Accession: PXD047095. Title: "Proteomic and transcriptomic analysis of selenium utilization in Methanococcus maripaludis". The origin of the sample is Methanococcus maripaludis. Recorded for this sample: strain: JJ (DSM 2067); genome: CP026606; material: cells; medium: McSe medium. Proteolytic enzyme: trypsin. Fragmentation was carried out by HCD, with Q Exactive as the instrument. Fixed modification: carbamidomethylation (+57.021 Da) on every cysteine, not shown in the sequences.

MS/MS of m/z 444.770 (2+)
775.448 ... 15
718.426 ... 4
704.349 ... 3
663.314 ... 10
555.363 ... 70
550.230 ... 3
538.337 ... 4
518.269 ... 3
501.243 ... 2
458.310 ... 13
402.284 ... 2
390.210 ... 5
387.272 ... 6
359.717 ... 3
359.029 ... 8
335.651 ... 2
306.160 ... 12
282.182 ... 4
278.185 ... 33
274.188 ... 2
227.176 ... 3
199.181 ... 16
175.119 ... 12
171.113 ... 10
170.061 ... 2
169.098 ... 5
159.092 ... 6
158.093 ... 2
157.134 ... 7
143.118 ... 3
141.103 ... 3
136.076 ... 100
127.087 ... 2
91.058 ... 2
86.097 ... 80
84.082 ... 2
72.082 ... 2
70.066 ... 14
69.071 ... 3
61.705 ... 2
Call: IGYPALVR (50%) / LGYPAIVR (50%)
These differ only by I and L, which have the same mass.
Identified fragments (best match): 70.066 -> P immonium; 72.082 -> V immonium; 86.097 -> L/I immonium; 136.076 -> Y immonium; 141.103 -> PA-CO internal; 143.118 -> a2+; 158.093 -> y1-NH3+; 169.098 -> PA internal; 171.113 -> b2+; 175.119 -> y1+; 274.188 -> y2+; 278.185 -> y5++; 282.182 -> PAL internal; 359.717 -> y6++; 387.272 -> y3+; 458.310 -> y4+; 538.337 -> y5-NH3+; 555.363 -> y5+; 718.426 -> y6+; 775.448 -> y7+